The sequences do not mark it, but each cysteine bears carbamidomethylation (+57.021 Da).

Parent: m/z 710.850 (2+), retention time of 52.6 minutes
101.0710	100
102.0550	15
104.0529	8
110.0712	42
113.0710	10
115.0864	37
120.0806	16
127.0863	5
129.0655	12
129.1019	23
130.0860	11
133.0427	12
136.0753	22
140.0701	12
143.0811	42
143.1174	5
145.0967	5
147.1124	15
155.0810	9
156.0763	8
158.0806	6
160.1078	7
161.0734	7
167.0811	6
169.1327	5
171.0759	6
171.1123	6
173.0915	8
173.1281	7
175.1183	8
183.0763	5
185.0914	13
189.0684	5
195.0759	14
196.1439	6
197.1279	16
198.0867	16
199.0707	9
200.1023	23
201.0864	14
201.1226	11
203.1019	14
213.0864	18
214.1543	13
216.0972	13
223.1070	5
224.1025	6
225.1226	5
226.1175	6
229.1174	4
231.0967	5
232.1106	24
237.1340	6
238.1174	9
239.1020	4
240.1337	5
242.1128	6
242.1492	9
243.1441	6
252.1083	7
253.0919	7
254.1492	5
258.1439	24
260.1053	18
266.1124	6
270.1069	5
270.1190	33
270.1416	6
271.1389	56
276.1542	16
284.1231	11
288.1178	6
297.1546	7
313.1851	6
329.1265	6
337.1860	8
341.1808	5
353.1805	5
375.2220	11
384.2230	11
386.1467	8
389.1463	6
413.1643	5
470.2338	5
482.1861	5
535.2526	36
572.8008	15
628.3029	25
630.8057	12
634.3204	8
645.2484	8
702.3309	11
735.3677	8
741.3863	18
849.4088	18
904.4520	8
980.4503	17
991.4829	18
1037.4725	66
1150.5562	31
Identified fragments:
101.0710  imm. Q
102.0550  imm. E
104.0529  imm. M
115.0864  a2
129.1019  y1-H2O
130.0860  y1-NH3
133.0427  imm. C(cam)
143.0811  b2
147.1124  y1
243.1441  a3
258.1439  y2-H2O
271.1389  b3
276.1542  y2
313.1851  internal AQL
375.2220  y3
384.2230  b4
389.1463  internal CVE
535.2526  y4
630.8057  y11-H2O++
634.3204  y5
702.3309  precursor-NH3++
735.3677  y6
849.4088  y7
980.4503  y8
1037.4725  y9
1150.5562  y10
Top hit: AAQLGMNTVCVEK (prob. 99%)
Theoretical neutral mass: 1419.6850 Da | Bond coverage: 11 of 12 | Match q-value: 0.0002 | Protein: Dihydrolipoyl dehydrogenase (bma-dld-1, A0A0H5SDW3) | Position in protein: 68-80 | Taxon: Brugia malayi

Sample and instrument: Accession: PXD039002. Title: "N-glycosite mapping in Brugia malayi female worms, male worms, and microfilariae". The analysed material came from Brugia malayi. Worm lysis in SDS/DTT, FASP trypsin digestion, optional Fbs1-GYR N-glycopeptide enrichment, PNGase F deglycosylation in 18O water; nanoLC C18 (Aurora 25 cm) 180 min gradient, Q Exactive, top-10 stepped-energy HCD, technical triplicates. Experimental condition: material: microfilariae; time: microfilariae; treatment: PNGase F deglycosylation in 18O water; extract: total tryptic peptides (no enrichment). Proteolysis: trypsin. Acquisition details: instrument Q Exactive, fragmentation HCD.